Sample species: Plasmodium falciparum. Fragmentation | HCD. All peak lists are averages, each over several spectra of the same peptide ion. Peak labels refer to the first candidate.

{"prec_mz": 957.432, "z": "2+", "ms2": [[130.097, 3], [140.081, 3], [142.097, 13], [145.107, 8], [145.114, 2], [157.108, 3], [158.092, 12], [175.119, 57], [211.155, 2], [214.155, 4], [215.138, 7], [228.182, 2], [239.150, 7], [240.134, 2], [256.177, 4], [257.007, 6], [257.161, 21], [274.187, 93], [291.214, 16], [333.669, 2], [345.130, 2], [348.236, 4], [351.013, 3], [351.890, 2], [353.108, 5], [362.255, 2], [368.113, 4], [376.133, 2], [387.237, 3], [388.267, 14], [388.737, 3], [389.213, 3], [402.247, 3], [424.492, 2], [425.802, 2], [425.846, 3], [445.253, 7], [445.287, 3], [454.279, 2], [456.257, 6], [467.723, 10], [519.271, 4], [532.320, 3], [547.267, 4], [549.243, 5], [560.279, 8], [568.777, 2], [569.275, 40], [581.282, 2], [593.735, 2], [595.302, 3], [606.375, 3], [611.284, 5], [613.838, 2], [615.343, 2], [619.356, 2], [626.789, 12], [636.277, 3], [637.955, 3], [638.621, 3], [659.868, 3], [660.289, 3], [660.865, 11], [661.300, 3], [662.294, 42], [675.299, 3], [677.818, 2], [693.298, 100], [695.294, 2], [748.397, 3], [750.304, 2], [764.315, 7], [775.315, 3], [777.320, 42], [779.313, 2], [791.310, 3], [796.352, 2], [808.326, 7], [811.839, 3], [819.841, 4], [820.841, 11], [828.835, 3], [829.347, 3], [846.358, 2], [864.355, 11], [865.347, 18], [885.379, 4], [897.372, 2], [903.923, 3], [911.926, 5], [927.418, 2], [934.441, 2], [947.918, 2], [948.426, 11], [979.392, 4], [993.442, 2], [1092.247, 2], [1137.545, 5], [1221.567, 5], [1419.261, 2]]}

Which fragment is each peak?
693.298 y6; 274.187 y2; 175.119 y1; 777.320 b5; 662.294 b4; 569.275 y9++; 257.161 y2-NH3; 865.347 y8; 158.092 y1-NH3; 626.789 y10++; 948.426 precursor-H2O++; 820.841 b12++; 145.107 cleaved tag; 560.279 int(DDK(+144.10)G); 445.253 int(DK(+144.10)G); 764.315 y12++; 808.326 y7; 611.284 b8++; 1137.545 y9; 1221.567 b8; 549.243 y4; 547.267 b3; 519.271 a3; 256.177 y2-H2O; 819.841 y13-H2O++; 387.237 b2; 829.347 y13++ isotope; 828.835 y13++; 811.839 b12-H2O++; 389.213 y3; 636.277 y5; 157.108 y1-H2O

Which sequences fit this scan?
1. (+144.10)-IEC(+57.02)DDK(+144.10)GDGSC(+57.02)DVR, 0.99

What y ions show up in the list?
y1, y2, y3, y4, y5, y6, y7, y8, y9, y10, y12 and y13.

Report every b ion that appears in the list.
b2, b3, b4, b5, b8 and b12.